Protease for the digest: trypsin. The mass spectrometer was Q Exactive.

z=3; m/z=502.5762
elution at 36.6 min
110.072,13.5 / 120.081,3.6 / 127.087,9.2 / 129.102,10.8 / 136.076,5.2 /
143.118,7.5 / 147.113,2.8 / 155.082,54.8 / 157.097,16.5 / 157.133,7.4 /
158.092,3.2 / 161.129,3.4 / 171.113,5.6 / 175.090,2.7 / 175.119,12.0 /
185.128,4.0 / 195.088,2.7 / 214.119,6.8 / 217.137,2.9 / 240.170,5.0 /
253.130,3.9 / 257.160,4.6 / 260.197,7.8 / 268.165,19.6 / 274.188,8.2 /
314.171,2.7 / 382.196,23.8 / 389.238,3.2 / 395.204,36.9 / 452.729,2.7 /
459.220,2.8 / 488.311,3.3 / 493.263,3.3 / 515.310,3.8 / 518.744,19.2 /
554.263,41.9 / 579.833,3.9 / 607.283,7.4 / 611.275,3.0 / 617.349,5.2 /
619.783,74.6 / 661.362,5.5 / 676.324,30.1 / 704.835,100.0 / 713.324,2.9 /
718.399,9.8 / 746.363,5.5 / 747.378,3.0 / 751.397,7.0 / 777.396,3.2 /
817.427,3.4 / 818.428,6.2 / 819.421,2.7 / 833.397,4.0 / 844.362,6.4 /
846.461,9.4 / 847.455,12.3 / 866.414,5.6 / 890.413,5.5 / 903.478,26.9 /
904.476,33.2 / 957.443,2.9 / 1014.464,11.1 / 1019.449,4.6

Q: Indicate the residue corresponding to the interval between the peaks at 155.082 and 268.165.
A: The match is leucine or isoleucine (L/I): gap 113.083, residue mass 113.084.

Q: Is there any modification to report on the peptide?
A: No reportable modification.

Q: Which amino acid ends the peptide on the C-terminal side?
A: Arginine, symbol R.

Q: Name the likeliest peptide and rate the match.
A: PGIMAGTDRPDYGR, 0.99

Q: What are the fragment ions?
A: a2 127.09; imm. Y 136.08; internal GI-CO 143.12; b2 155.08; y1-NH3 158.09; internal GI 171.11; y1 175.12; a3 240.17; b3 268.17; y6++ 382.20; y3 395.20; y9++ 518.74; y10++ 554.26; y5 607.28; y11-NH3++ 611.28; y11++ 619.78; y12++ 676.32; y13++ 704.84; y6-NH3 746.36; y9-NH3 1019.45